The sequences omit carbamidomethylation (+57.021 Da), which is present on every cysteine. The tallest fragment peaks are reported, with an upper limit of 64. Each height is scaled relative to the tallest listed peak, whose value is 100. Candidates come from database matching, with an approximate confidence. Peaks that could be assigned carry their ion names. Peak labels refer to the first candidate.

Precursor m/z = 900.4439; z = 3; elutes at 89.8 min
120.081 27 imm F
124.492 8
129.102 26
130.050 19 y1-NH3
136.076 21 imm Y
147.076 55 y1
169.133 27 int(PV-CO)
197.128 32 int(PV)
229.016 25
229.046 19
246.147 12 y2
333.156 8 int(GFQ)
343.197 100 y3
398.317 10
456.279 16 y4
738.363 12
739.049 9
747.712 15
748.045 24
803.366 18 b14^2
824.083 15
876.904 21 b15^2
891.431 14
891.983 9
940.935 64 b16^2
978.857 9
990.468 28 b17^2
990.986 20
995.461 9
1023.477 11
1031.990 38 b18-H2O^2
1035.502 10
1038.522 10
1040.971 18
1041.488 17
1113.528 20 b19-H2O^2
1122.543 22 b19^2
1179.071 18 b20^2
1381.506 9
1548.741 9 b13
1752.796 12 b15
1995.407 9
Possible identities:
- KCVLDSCRSLEAEGFQVTYLPVQ (0.90)
Molecular formula: C117H187N31O38S2
Share of listed intensity explained: 65%
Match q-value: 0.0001
Organism: Homo sapiens
Order not shown by the fragments: K1-E13, T18-Y19

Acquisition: Taxonomy: Homo sapiens. The protease used was Lys-N. Instrument and fragmentation method: Orbitrap Eclipse, HCD.